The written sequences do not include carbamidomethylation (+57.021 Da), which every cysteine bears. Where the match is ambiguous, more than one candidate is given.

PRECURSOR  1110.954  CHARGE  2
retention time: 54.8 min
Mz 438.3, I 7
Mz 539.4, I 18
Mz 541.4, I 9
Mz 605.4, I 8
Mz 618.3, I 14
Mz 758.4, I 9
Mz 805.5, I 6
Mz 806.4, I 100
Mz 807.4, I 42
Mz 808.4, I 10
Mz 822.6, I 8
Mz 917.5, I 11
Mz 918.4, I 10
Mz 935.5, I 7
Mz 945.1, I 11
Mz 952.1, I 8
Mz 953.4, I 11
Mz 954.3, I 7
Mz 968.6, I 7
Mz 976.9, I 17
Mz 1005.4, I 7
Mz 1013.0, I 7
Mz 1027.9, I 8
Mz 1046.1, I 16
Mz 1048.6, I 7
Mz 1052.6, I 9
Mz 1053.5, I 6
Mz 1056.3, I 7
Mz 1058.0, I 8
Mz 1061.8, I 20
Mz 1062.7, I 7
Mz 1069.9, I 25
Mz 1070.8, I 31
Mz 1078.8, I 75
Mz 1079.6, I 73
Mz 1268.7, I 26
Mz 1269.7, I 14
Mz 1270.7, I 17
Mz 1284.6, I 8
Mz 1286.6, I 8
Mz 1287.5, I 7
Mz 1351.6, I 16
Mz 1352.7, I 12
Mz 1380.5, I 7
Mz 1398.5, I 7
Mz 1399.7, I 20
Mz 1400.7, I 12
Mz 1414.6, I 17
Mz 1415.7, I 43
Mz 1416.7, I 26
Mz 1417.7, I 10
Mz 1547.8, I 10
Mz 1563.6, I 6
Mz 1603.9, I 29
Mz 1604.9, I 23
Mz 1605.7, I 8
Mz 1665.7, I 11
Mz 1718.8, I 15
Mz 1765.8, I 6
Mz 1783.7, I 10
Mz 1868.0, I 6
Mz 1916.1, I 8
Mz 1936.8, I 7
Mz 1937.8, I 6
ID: MHSM[+15.9949]N[+0.9840]GFMYGNQPGLTMCK (0.65) / M[+15.9949]HSMN[+0.9840]GFMYGNQPGLTMCK (0.30)
Source protein: Ceruloplasmin (CP, P00450); Location: 620-638; Protein's organism: Homo sapiens; Neutral mass: 2219.893 Da
Explained peaks for the first candidate: 438.3 -> y3; 539.4 -> y4; 618.3 -> b5; 805.5 -> b7-NH3; 806.4 -> y7; 807.4 -> y7 iso1; 917.5 -> y8-NH3; 935.5 -> b8-H2O; 953.4 -> b8; 954.3 -> b8 iso1; 976.9 -> y17++; 1048.6 -> y9; 1268.7 -> y11; 1269.7 -> y11 iso1; 1287.5 -> b11; 1398.5 -> b12-NH3; 1399.7 -> y12; 1400.7 -> y12 iso1; 1415.7 -> b12; 1416.7 -> b12 iso1; 1603.9 -> y14; 1604.9 -> y14 iso1; 1665.7 -> b15-NH3; 1718.8 -> y15; 1765.8 -> b16-H2O; 1783.7 -> b16

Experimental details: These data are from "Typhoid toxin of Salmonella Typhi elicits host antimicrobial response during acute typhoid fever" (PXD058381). The sample is from Homo sapiens. Experimental condition: material: blood plasma, immunodepleted of 14 abundant proteins. The sample was digested using trypsin. Fragmentation by CID; spectra measured on LTQ Orbitrap Elite. Fragments were measured at unit resolution, so match them within 0.5 m/z.